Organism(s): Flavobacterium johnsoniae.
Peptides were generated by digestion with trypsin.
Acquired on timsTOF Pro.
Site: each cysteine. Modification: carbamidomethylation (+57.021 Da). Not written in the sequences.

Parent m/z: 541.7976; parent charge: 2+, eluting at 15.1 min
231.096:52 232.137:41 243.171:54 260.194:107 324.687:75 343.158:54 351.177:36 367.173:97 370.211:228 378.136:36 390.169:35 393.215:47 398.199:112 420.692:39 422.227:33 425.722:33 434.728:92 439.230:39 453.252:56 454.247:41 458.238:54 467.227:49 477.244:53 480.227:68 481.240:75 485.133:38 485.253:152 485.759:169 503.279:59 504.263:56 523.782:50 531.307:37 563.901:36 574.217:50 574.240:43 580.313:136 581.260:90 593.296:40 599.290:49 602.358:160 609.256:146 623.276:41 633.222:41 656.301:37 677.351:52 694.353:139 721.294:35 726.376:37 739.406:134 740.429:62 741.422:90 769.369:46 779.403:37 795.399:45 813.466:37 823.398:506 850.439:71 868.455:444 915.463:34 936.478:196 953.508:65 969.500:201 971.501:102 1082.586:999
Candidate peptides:
- LTEHVNEIK (0.99)
Modifications: none
Intensity explained: 62%
Cleavages seen: 8 of 8
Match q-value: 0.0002
Order taken from the database: none
Assignments:
ion	m/z
int. TE	231.096
y2-NH3	243.171
y2	260.194
int. HVN	351.177
y6^2	370.211
y7-H2O^2	425.722
y7^2	434.728
int. TEHV	467.227
b4	481.240
y8^2	485.253
y4	503.279
b5	580.313
y5	602.358
b6	694.353
y6	739.406
a7	795.399
b7	823.398
y7-H2O	850.439
y7	868.455
b8	936.478
y8	969.500
precursor	1082.586